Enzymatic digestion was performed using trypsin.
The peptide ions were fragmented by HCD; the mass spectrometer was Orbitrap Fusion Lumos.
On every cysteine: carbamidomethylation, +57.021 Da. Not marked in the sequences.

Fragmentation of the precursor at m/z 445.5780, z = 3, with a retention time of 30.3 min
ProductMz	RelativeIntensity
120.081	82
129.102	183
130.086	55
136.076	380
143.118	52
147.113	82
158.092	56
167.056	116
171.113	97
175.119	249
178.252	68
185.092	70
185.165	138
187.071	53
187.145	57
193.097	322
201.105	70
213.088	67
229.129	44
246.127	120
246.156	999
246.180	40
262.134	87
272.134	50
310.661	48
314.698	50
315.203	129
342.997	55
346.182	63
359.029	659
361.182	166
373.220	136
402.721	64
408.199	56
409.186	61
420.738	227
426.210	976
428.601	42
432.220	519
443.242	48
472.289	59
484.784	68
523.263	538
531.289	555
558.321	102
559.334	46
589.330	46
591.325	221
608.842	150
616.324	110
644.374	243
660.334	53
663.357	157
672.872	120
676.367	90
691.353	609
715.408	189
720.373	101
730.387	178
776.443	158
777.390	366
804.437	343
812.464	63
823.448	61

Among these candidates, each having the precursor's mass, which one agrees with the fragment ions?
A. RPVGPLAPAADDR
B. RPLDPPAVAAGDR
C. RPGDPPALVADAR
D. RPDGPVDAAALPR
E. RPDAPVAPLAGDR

Selected: C, RPGDPPALVADAR.

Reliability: 99%
Peak assignments: int. VA-CO 143.118 | y1-NH3 158.092 | int. VA 171.113 | y1 175.119 | int. DP-CO 185.092 | int. AD 187.071 | int. DP 213.088 | y2-NH3 229.129 | y2 246.156 | b5^2 262.134 | b6^2 310.661 | b7^2 346.182 | y3 361.182 | b8^2 402.721 | b4-H2O 408.199 | b4-NH3 409.186 | b4 426.210 | y4 432.220 | b5 523.263 | y5 531.289 | y6 644.374 | a7 663.357 | b7 691.353 | y7 715.408 | a8 776.443 | b8 804.437 | y8 812.464